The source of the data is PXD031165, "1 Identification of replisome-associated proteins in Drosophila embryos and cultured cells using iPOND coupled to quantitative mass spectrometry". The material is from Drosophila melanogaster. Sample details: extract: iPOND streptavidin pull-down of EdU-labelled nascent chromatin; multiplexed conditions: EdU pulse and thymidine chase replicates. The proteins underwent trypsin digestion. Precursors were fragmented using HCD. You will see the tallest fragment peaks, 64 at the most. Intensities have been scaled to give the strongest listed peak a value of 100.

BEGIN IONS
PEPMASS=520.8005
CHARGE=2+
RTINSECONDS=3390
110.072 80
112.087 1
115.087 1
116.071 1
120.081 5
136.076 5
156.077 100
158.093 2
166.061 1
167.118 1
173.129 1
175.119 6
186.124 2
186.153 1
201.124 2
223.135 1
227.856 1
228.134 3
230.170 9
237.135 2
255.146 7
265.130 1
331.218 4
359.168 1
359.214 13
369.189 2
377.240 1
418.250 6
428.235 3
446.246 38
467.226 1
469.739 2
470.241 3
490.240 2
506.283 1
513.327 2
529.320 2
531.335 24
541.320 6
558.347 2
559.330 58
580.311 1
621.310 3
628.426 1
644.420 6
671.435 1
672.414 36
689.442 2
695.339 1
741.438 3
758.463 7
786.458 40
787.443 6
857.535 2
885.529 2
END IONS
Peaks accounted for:
ion	m/z
y_1	156.077
y_2	255.146
y_3	369.189
b_1	359.214
b_2	446.246
b_3	559.330
b_4	672.414
b_5	786.458
b_6	885.529
y_2-H2O	237.135
b_2-H2O	428.235
b_3-H2O	541.320
a_1	331.218
a_2	418.250
a_3	531.335
a_4	644.420
a_5	758.463
a_6	857.535
int(SI-CO)	173.129
int(SI)	201.124
int(IN)	228.134
Imm-H	110.072
intact tag	230.170
Leading candidate: [+229.1629]-ESIINVH - 99%
Chemical formula: C43[13C]4H78N11[15N]O14 | Calculated monoisotopic mass: 1039.5865 Da | Precursor error: -0.1 ppm | Intensity explained: 87% | Backbone bonds with an ion: 6 of 6 | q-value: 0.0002 | Observed mass: 1039.586 Da